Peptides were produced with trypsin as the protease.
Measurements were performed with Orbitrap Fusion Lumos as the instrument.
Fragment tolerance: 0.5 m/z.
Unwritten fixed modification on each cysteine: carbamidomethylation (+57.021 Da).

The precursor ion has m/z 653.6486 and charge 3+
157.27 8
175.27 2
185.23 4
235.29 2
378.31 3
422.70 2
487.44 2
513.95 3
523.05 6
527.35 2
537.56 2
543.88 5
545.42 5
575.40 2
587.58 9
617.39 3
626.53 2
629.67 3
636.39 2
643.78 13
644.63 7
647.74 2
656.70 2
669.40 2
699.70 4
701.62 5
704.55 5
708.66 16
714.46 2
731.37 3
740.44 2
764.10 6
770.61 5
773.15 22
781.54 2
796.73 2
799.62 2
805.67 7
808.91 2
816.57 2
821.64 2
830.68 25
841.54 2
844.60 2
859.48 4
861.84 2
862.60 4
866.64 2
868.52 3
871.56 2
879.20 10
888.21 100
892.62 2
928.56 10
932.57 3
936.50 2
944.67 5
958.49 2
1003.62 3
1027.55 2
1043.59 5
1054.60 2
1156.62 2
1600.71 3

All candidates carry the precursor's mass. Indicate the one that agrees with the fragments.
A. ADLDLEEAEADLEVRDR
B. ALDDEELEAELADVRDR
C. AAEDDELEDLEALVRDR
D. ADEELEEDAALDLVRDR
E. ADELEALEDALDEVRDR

B = ALDDEELEAELADVRDR.

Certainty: near certain
Fragment ions: 157.27 is a2 or y1-H2O | 185.23 is b2 | 513.95 is y9-H2O^2 | 523.05 is y9^2 | 527.35 is y4-H2O | 545.42 is y4 | 587.58 is y10^2 | 643.78 is y11^2 | 647.74 is p-H2O^3 | 708.66 is y12^2 | 731.37 is y6 | 764.10 is y13-H2O^2 | 773.15 is y13^2 | 821.64 is y14-H2O^2 | 830.68 is y14^2 | 844.60 is y7 | 879.20 is y15-H2O^2 | 888.21 is y15^2 | 944.67 is y16^2